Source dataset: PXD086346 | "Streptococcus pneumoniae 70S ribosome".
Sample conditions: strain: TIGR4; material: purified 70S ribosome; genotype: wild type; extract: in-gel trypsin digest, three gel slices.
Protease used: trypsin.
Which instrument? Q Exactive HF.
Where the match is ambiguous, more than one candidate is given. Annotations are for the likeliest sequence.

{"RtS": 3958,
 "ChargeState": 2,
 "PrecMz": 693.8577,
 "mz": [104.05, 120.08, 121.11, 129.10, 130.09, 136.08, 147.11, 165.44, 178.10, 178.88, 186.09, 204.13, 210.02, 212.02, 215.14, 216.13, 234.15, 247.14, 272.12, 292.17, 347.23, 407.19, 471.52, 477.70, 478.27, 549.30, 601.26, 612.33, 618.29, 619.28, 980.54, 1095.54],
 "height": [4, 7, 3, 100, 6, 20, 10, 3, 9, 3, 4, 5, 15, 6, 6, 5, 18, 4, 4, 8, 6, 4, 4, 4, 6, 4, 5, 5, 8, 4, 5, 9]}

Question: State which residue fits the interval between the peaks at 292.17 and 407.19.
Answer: That is a gap of 115.02, so it matches aspartate (D) (residue mass 115.03).

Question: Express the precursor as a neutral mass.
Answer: (m/z − 1.00728) × 2 = 1385.701 Da.

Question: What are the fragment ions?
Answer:
147.11,y1 +K
234.15,y2 +S
347.23,y3 +I
478.27,y4 +M
549.30,y5 +A
980.54,y9
1095.54,y10 +D
612.33,y11++ +K
292.17,b2 +YK
407.19,b3 +D
129.10,y1-H2O
130.09,y1-NH3
216.13,y2-H2O
104.05,imm M
120.08,imm F
136.08,imm Y

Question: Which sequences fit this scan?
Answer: YKDGFLNAMISK - near certain, 99%

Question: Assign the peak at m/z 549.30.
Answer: The m/z 549.30 peak is y5, meaning the last 5 residues (AMISK), charge 1+.

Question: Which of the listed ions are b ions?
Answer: b2 and b3.

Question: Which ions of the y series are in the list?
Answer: y1, y2, y3, y4, y5, y9, y10 and y11.